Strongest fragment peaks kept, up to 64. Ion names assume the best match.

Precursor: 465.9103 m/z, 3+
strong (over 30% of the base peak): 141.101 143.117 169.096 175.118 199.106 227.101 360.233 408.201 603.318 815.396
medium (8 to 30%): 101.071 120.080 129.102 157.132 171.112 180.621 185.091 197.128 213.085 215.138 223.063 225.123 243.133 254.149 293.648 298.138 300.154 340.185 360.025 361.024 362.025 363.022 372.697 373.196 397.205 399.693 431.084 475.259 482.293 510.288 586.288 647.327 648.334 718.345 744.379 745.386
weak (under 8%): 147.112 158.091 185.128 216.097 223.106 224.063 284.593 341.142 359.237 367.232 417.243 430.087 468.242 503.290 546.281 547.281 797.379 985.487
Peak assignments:
| m/z | ion |
|---|---|
| 101.071 | imm(Q) |
| 141.101 | a2 |
| 143.117 | internal-LG-CO |
| 158.091 | y1-NH3 |
| 169.096 | b2 |
| 171.112 | internal-LG |
| 175.118 | y1 |
| 180.621 | y3 2+ |
| 185.091 | internal-PD-CO |
| 199.106 | internal-PE-CO |
| 213.085 | internal-PD |
| 215.138 | internal-EL-CO |
| 225.123 | internal-EL-H2O |
| 227.101 | internal-PE |
| 243.133 | internal-EL |
| 293.648 | y5-NH3 2+ |
| 298.138 | b3 |
| 300.154 | internal-ELG |
| 340.185 | internal-PEL |
| 341.142 | internal-PDQ |
| 360.233 | y3 |
| 397.205 | internal-PELG |
| 408.201 | y7 2+ |
| 468.242 | b5 |
| 475.259 | y4 |
| 510.288 | internal-PELGI |
| 586.288 | y5-NH3 |
| 603.318 | y5 |
| 718.345 | y6 |
| 797.379 | y7-H2O |
| 815.396 | y7 |
Candidates, best first:
  APELGIPDQDGKR | near certain, 99%
Chemical formula: C59H98N18O21 | Calculated mass: 1394.7154 Da | Error: -4.5 ppm | Bonds covered: 9 of 12 | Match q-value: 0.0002 | Source protein: thioredoxin-dependent peroxiredoxin (bcp, A0A0K2GAH9) | Position in protein: 11-23 | Taxon: Nitrospira moscoviensis | Precursor neutral mass: 1394.709 Da
Further peaks fit a co-eluting peptide: ALPTELER (2+, m/z 464.76): b2 185.128, y3 417.243, y4 546.281, y5 647.327, y6 744.379

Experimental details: The analysed material came from Nitrospira moscoviensis. Sample conditions: run type: fraction series; strain: M-1; genome: NZ_CP011801.1; material: cells; medium: NOB mineral salts medium with nitrite; setting: membrane bioreactor, steady state; extract: soluble protein fraction, high pH reversed-phase fractionated; fraction: high pH fraction 2. Proteins were digested with trypsin. Instrument | Q Exactive.